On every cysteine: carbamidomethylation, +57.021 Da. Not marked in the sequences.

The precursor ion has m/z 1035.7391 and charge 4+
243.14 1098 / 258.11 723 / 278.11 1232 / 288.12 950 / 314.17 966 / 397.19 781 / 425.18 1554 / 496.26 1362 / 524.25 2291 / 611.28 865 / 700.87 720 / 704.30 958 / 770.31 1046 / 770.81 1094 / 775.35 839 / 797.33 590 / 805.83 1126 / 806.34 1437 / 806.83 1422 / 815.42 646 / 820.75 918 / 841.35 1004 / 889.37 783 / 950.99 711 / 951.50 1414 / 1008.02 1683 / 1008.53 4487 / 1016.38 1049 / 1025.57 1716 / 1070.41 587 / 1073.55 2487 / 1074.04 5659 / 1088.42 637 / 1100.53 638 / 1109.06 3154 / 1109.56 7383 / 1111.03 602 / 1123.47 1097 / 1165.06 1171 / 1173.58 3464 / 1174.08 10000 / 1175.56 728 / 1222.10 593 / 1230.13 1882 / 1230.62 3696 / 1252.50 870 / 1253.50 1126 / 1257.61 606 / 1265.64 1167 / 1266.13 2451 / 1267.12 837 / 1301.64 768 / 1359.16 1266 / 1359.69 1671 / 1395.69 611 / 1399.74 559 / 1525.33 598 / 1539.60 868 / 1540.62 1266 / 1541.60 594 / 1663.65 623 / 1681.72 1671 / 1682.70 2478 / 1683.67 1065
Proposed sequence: GYGFVSYDSFETADAAIEAMNNQFLMNKPITVSYAFK
Chance of being right: 90%
Could also be: -
Mods: none
Formula: C189H275N43O58S2
Precursor mass error: -1.4 ppm
Share of listed intensity explained: 57%
Backbone bonds with an ion: 17 of 36
Organism: Schizosaccharomyces pombe
Order not fixed by the main ion series: G1-G3, Y7-D8, S9-F10, T12-D14, N22-K28, P29-I30, T31-K37
Annotated peaks:
243.14 1098 [none] / 258.11 723 [int. ADA] / 278.11 1232 [b3] / 288.12 950 [int. TAD] / 314.17 966 [int. AIE] / 397.19 781 [a4] / 425.18 1554 [b4] / 496.26 1362 [a5] / 524.25 2291 [b5] / 611.28 865 [b6] / 700.87 720 [none] / 704.30 958 [none] / 770.31 1046 [none] / 770.81 1094 [none] / 775.35 839 [none] / 797.33 590 [none] / 805.83 1126 [none] / 806.34 1437 [none] / 806.83 1422 [none] / 815.42 646 [y7] / 820.75 918 [none] / 841.35 1004 [none] / 889.37 783 [b8] / 950.99 711 [y16 2+] / 951.50 1414 [none] / 1008.02 1683 [y17 2+] / 1008.53 4487 [y9-NH3] / 1016.38 1049 [none] / 1025.57 1716 [y9] / 1070.41 587 [none] / 1073.55 2487 [y18 2+] / 1074.04 5659 [y18 2+ M+1] / 1088.42 637 [none] / 1100.53 638 [y19-NH3 2+] / 1109.06 3154 [y19 2+] / 1109.56 7383 [y19 2+ M+1] / 1111.03 602 [none] / 1123.47 1097 [b10] / 1165.06 1171 [y20-NH3 2+] / 1173.58 3464 [y20 2+] / 1174.08 10000 [none] / 1175.56 728 [none] / 1222.10 593 [none] / 1230.13 1882 [y21 2+] / 1230.62 3696 [none] / 1252.50 870 [b11] / 1253.50 1126 [b11 M+1] / 1257.61 606 [none] / 1265.64 1167 [y22 2+] / 1266.13 2451 [y22 2+ M+1] / 1267.12 837 [none] / 1301.64 768 [none] / 1359.16 1266 [none] / 1359.69 1671 [none] / 1395.69 611 [none] / 1399.74 559 [none] / 1525.33 598 [none] / 1539.60 868 [b14] / 1540.62 1266 [b14 M+1] / 1541.60 594 [none] / 1663.65 623 [none] / 1681.72 1671 [b16] / 1682.70 2478 [none] / 1683.67 1065 [none]

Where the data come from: The biological source of the sample is Schizosaccharomyces pombe. Sample conditions: strain: h- cwf28-TAP::KanMX4; genotype: Cwf28 C-terminally TAP-tagged; material: tandem affinity purification eluate from cells; treatment: bait: Cwf28-TAP; medium: YE + 5S, 32 °C; extract: tandem affinity purification, tryptic digest. Digested with trypsin. Instrument: LTQ Orbitrap Elite; fragmentation: HCD.